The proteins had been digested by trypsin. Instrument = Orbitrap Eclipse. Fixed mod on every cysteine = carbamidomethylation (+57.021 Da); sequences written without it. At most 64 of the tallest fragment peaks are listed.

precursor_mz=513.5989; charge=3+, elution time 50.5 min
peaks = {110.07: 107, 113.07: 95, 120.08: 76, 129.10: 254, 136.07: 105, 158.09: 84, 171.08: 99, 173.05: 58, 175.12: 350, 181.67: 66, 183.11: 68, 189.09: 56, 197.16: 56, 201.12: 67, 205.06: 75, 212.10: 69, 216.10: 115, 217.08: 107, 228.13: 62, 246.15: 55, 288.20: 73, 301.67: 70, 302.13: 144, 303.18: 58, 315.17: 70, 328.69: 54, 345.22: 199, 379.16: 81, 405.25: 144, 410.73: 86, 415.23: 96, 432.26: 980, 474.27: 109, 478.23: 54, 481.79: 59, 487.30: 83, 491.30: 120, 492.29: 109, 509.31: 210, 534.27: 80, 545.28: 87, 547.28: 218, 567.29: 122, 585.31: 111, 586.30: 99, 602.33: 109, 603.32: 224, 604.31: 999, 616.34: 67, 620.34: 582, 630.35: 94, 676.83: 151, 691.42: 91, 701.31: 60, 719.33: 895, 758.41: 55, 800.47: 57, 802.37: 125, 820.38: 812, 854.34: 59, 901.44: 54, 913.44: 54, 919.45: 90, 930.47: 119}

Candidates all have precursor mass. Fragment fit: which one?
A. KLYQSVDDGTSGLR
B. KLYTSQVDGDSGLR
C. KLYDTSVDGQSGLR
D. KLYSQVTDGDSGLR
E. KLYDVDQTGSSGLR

KLYSQVTDGDSGLR, listed as D.

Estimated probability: 99%
Ion assignments: 175.12 = y(1); 288.20 = y(2); 345.22 = y(3); 432.26 = y(4); 547.28 = y(5); 604.31 = y(6); 719.33 = y(7); 820.38 = y(8); 919.45 = y(9); 405.25 = b(3); 492.29 = b(4); 620.34 = b(5); 410.73 = b(7)^2+; 158.09 = y(1)-17; 415.23 = y(4)-17; 586.30 = y(6)-18; 701.31 = y(7)-18; 802.37 = y(8)-18; 901.44 = y(9)-18; 474.27 = b(4)-18; 602.33 = b(5)-18; 603.32 = b(5)-17; 301.67 = b(5)-18^2+; 173.05 = internal DG; 183.11 = internal VT-18; 189.09 = internal TD-28; 201.12 = internal VT; 216.10 = internal SQ; 217.08 = internal TD; 228.13 = internal QV; 315.17 = internal SQV; 379.16 = internal YSQ; 478.23 = internal YSQV; 136.07 = immonium Y
Probably mixed in: GMIGDHGDAAEAIQR [z=3] - 303.18 = y(2); 487.30 = y(4); 616.34 = y(5); 758.41 = y(7); 930.47 = y(9)